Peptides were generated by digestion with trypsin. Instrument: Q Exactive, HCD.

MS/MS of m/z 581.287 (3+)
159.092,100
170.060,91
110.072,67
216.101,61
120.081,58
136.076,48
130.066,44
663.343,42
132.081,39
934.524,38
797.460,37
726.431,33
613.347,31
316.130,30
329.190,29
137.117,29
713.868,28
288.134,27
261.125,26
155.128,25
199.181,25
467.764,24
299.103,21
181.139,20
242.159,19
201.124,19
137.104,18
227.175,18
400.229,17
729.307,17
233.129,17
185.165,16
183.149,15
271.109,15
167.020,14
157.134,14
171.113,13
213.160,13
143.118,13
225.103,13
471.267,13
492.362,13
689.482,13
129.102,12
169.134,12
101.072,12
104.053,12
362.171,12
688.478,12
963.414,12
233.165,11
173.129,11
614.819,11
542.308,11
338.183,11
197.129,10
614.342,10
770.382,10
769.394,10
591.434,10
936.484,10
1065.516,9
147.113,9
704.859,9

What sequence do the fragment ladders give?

The neutral mass of the precursor (m/z 581.287, 3+) is 1740.839 Da.

y series read C-terminus first; origin at water plus a proton (19.018):
y1 155.128: +136.110 = K(+8.01)
y2 242.159: +87.031 = S
y3 329.190: +87.031 = S
y4 400.229: +71.039 = A
y5 471.267: +71.038 = A
y6 542.308: +71.041 = A
y7 613.347: +71.039 = A
y8 726.431: +113.084 = L/I
y9 797.460: +71.029 = A
y10 934.524: +137.064 = H
From: last y ion; to: whole peptide (MH+); difference: 807.32 = unidentified residues

So far the sequence reads <gap 807.32>HALAAAASSK[+8.0142], with masses in place of the unread parts. Leu and Ile weigh the same, so both are written L.

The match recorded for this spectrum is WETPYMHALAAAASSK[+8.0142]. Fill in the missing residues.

Gap 807.32 -> WETPYM (807.326)
Whole peptide: calculated 1740.838 Da, measured 1740.839.

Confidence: almost certain, 99%
Peaks accounted for: 155.13 = y1, 242.16 = y2, 329.19 = y3, 400.23 = y4, 471.27 = y5, 542.31 = y6, 613.35 = y7, 726.43 = y8, 797.46 = y9, 934.52 = y10, 467.76 = y10^2, 614.82 = y12^2, 663.34 = y13^2, 713.87 = y14^2, 316.13 = b2, 137.12 = y1-H2O, 704.86 = y14-H2O^2, 288.13 = a2, 233.13 = internal-PY-CO, 261.13 = internal-PY, 362.17 = internal-TPY, 104.05 = immonium M, 110.07 = immonium H, 136.08 = immonium Y, 159.09 = immonium W